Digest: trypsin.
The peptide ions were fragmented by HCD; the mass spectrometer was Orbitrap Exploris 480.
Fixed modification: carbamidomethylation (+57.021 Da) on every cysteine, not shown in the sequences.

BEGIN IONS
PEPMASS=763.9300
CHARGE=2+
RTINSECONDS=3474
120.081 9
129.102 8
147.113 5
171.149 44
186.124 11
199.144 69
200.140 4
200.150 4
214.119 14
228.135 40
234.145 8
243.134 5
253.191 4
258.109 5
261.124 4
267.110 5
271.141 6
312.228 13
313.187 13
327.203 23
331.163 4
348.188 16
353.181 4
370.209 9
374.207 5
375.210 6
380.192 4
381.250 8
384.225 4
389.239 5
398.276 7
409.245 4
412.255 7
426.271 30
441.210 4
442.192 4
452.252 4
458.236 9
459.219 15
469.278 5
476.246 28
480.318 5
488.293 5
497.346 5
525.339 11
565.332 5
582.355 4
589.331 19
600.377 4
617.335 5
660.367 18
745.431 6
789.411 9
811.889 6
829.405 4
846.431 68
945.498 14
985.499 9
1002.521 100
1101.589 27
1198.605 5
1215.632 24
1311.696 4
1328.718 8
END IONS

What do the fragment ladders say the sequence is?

The precursor appears at m/z 763.9300 with charge 2+; its neutral mass is 1525.845 Da.

Reading from the C-terminal end, the y series starts at water plus a proton (19.018):
y1 147.113: +128.095 = K
y2 234.145: +87.032 = S
y3 348.188: +114.043 = N
y4 476.246: +128.058 = Q
y5 589.331: +113.085 = L/I
y6 660.367: +71.036 = A
y7 789.411: +129.044 = E
y8 846.431: +57.020 = G
y9 945.498: +99.067 = V
y10 1002.521: +57.023 = G
y11 1101.589: +99.068 = V
y12 1215.632: +114.043 = N
y13 1328.718: +113.086 = L/I
What is left from the last y ion to MH+: 198.13 = a mass that would fit V + V

With a proton (1.007) as the starting point, the b ladder from the N-terminus reads:
b2 199.144: +198.137 = a mass that would fit V + V
b3 312.228: +113.084 = L/I
b4 426.271: +114.043 = N
b5 525.339: +99.068 = V
b6 582.355: +57.016 = G

What the steps support is {198.137}LNVGVGEALQNSK; they leave the rest open. L stands for leucine or isoleucine, which have the same mass.

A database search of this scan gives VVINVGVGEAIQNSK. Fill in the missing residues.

198.137 = VV (calculated 198.137)
Calculated mass 1525.846 Da; observed 1525.845 Da.

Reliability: 99%
Annotation: y1-H2O = 129.102, y1 = 147.113, a2 = 171.149, internal-NV-CO = 186.124, b2 = 199.144, internal-IN-CO = 200.140, b2 isotope = 200.150, internal-NV = 214.119, internal-IN = 228.135, y2 = 234.145, internal-GEA = 258.109, internal-NVG = 271.141, b3 = 312.228, internal-AIQ = 313.187, internal-VIN = 327.203, y3-NH3 = 331.163, y3 = 348.188, internal-NVGV = 370.209, internal-INVG = 384.225, a4 = 398.276, b4-NH3 = 409.245, b4 = 426.271, y4-H2O = 458.236, y4-NH3 = 459.219, y4 = 476.246, a5 = 497.346, b5 = 525.339, b6-NH3 = 565.332, b6 = 582.355, y5 = 589.331, y6 = 660.367, y7 = 789.411, y8-NH3 = 829.405, y8 = 846.431, y9 = 945.498, y10-NH3 = 985.499, y10 = 1002.521, y11 = 1101.589, y12-NH3 = 1198.605, y12 = 1215.632, y13-NH3 = 1311.696, y13 = 1328.718